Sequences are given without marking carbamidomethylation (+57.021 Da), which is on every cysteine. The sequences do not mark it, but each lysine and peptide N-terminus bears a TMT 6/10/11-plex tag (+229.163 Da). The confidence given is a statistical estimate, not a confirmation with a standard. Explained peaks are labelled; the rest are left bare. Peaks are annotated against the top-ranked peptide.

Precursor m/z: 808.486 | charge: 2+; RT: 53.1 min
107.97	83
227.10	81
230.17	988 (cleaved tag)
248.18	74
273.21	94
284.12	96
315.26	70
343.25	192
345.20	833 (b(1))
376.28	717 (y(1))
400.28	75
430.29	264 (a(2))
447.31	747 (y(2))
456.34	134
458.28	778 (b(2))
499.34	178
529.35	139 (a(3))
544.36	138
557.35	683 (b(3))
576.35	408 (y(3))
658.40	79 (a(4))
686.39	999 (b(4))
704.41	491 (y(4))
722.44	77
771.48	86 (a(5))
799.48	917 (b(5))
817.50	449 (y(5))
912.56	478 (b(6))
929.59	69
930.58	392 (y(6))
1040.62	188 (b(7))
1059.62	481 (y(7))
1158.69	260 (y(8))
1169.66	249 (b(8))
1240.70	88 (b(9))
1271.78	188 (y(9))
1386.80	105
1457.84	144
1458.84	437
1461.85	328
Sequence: DLVELLQEAK
Confidence: 99%
Modified residues: only the fixed ones | Chemical formula: C67[13C]8H128N14[15N]2O22 | Theoretical neutral mass: 1614.9598 Da | Backbone bonds with an ion: 9 of 9 | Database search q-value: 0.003 | From protein: RNA helicase (A0A2H4DJZ2) | Residues: 501-510 | Precursor neutral mass: 1614.957 Da

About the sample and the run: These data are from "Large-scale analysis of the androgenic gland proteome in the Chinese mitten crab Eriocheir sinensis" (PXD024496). The sample was sourced from Eriocheir sinensis. Proteins were digested with trypsin. Peptides were fragmented with HCD and the spectra were recorded on Q Exactive HF.